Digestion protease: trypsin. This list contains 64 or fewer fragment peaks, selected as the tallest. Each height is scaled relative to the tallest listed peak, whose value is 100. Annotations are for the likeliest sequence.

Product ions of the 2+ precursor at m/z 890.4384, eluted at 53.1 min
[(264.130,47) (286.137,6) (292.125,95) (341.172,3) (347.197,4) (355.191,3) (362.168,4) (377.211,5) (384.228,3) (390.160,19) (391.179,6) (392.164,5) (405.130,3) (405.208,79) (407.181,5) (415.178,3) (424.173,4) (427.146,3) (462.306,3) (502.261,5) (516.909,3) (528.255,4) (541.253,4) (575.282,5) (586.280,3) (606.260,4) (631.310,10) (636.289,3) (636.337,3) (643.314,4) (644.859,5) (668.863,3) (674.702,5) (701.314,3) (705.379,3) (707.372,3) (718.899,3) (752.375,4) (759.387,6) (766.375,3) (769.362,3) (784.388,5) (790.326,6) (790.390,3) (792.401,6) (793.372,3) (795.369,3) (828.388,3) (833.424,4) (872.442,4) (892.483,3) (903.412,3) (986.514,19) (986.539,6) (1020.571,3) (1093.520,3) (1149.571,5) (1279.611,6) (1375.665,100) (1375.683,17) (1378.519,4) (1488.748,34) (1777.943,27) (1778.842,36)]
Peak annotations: 264.130 is a2 | 292.125 is b2 | 377.211 is a3 | 405.208 is b3 | 415.178 is ADDI internal | 502.261 is b4 | 575.282 is y11^2 | 586.280 is PEYPV internal | 631.310 is b5 | 790.390 is y8 | 872.442 is y9-NH3 | 986.514 is y10 | 1149.571 is y11 | 1375.665 is y13 | 1488.748 is y14
Interpretation: [+57.0215]-AYIPEYPVGTADDIAK
Posterior probability: 0.40
Other candidates: none